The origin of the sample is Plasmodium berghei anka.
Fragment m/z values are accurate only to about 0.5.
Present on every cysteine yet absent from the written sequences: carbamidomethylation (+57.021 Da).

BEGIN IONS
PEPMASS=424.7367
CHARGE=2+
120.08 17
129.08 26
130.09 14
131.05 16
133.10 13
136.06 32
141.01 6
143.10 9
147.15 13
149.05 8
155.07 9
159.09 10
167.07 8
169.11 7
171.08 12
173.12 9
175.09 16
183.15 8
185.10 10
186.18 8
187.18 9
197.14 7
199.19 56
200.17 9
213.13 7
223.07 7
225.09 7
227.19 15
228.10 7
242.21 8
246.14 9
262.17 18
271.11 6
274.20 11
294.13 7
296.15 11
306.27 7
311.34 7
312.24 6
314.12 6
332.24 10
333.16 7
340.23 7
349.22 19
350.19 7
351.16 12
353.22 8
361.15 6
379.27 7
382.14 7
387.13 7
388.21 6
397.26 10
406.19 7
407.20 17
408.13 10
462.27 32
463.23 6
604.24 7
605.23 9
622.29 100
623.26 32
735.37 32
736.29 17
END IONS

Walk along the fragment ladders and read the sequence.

The neutral mass calculated from the precursor m/z 424.7367 and charge 2+ is 847.459 Da.

Stepping through the y ions from the C-terminus, beginning from water plus a proton (19.018):
y1 175.09: +156.07 = R
y2 262.17: +87.08 = S
y3 349.22: +87.05 = S
y4 462.27: +113.05 = L/I
y5 622.29: +160.02 = C(+57.02)
y6 735.37: +113.08 = L/I
Step from the final y ion to the whole peptide (MH+): 113.10 = L/I

b series, read from the N-terminus, starting from a proton (1.007):
b2 227.19: +226.18 = perhaps E + P, or L/I + L/I (order unknown)
b3 387.13: +159.94 = C(+57.02)

The peptide comes out as ILCLSSR, calculated mass 847.459 Da. The mass differences alone cannot distinguish L from I.

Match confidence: 0.99
Identified fragments:
ion	m/z
y_1	175.09
a_2	199.19
b_2	227.19
y_2	262.17
y_3	349.22
b_3	387.13
y_4	462.27
y_4 isotope	463.23
y_5-H2O	604.24
y_5-NH3	605.23
y_5	622.29
y_5 isotope	623.26
y_6	735.37
y_6 isotope	736.29